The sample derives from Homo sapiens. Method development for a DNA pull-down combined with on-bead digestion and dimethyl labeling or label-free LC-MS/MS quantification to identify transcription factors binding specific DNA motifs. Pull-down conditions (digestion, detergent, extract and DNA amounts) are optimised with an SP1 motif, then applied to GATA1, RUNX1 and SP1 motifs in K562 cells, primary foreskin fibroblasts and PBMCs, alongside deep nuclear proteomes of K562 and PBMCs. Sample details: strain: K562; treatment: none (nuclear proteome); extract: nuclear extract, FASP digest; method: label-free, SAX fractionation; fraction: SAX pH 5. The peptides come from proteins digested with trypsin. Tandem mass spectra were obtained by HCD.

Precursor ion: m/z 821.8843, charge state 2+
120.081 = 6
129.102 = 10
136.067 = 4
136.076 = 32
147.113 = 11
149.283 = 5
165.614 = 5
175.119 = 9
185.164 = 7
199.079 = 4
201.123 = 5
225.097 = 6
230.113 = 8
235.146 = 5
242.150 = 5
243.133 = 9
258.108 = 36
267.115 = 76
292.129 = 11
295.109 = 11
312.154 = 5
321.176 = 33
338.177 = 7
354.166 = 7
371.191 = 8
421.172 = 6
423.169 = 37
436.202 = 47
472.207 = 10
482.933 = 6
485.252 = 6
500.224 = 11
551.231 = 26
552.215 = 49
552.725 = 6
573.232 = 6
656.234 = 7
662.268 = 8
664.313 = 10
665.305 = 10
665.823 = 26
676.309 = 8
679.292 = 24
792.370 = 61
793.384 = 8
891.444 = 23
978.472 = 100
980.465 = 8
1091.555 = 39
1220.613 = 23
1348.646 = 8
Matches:
1) MYQEISVLQDN[Deamidated]SSK	0.99
Formula: C69H111N17O27S
Calculated mass: 1641.7556 Da
Precursor error: -0.9 ppm
Explained intensity: 84%
Protein's organism: Homo sapiens
Precursor neutral mass: 1641.754 Da
Fragment annotation:
129.102,y(1)-H2O
136.076,imm Y
147.113,y(1)
201.123,internal IS
230.113,internal QE-CO
242.150,internal LQ
243.133,internal EI
258.108,internal QE
267.115,a(2)
292.129,internal YQ
295.109,b(2)
321.176,y(3)
371.191,internal QEI
421.172,internal YQE
423.169,b(3)
436.202,y(4)
472.207,internal LQDN[Deamidated]
551.231,y(5)
552.215,b(4)
662.268,y(6)-NH3
665.305,b(5)
665.823,y(12)-H2O^2
679.292,y(6)
792.370,y(7)
891.444,y(8)
978.472,y(9)
1091.555,y(10)
1220.613,y(11)
1348.646,y(12)